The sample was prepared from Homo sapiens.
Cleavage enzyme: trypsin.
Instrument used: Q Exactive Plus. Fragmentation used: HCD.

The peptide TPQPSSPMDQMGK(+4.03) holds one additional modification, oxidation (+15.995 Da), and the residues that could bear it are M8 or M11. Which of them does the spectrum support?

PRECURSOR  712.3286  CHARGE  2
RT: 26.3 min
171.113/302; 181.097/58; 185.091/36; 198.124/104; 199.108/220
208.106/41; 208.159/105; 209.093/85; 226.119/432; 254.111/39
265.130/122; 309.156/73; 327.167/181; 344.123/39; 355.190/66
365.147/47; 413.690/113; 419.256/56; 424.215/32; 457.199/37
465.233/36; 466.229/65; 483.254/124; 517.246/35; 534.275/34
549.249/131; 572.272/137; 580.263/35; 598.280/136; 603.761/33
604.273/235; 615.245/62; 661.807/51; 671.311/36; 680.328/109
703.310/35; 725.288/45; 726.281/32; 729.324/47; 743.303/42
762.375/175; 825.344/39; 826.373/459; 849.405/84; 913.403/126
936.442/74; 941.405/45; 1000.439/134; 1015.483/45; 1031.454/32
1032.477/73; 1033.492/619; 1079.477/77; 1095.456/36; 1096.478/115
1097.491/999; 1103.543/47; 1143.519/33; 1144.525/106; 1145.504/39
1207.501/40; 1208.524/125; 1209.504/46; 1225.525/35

It is on M11, making the peptide TPQPSSPMDQM(+15.99)GK(+4.03). ion(s): y3+ at 355.190, y4+ at 483.254 and b9+ at 941.405 | fits: M11 | does not fit: M8.

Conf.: almost certain, 99%
Peak assignments: 208.159 (y2+ +GK(+4.03)); 355.190 (y3+ +M(+15.99)); 483.254 (y4+ +Q); 729.324 (y6+ +MD); 413.690 (y7++ +P); 913.403 (y8+ +S); 457.199 (y8++); 1000.439 (y9+ +S); 1097.491 (y10+ +P); 549.249 (y10++); 1225.525 (y11+ +Q); 661.807 (y12++ +P); 199.108 (b2+ +TP); 327.167 (b3+ +Q); 424.215 (b4+ +P); 598.280 (b6+ +SS); 826.373 (b8+ +PM); 941.405 (b9+ +D); 419.256 (y4-CH4SO+); 466.229 (y4-NH3+); 762.375 (y7-CH4SO+); 849.405 (y8-CH4SO+); 936.442 (y9-CH4SO+); 1033.492 (y10-CH4SO+); 1079.477 (y10-H2O+); 517.246 (y10-CH4SO++); 1208.524 (y11-NH3+); 604.273 (y11-H2O++); 181.097 (b2-H2O+); 309.156 (b3-H2O+); 580.263 (b6-H2O+); 171.113 (a2+); 680.328 (p-CH4SO++); 703.310 (p-H2O++); 185.091 (int. PS); 198.124 (int. PQ-CO); 226.119 (int. PQ); 615.245 (int. PSSPMD)